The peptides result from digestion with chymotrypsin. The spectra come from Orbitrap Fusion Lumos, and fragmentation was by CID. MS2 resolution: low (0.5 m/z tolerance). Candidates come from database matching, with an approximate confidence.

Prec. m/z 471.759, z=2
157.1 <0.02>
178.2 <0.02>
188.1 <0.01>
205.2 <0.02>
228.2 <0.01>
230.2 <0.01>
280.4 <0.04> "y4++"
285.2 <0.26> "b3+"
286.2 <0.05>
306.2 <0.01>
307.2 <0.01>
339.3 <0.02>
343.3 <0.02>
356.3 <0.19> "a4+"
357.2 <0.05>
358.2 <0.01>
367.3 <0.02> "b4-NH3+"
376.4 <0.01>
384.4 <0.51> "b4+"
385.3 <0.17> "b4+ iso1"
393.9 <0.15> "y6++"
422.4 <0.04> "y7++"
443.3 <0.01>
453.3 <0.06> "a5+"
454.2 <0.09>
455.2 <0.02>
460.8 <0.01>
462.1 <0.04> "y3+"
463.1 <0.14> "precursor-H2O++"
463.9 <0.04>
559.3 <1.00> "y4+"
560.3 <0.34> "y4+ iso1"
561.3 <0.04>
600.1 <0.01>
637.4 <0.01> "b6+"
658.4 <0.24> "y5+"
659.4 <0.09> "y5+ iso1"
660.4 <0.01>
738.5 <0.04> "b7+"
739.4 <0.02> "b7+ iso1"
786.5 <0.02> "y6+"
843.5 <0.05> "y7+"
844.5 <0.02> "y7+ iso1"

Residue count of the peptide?
Residues: 8.

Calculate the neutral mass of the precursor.
Take the m/z, subtract 1.00728, multiply what remains by 2, and you get 941.503 Da.

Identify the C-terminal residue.
W, that is, tryptophan.

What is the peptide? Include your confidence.
#1 VGQVPRTW	0.99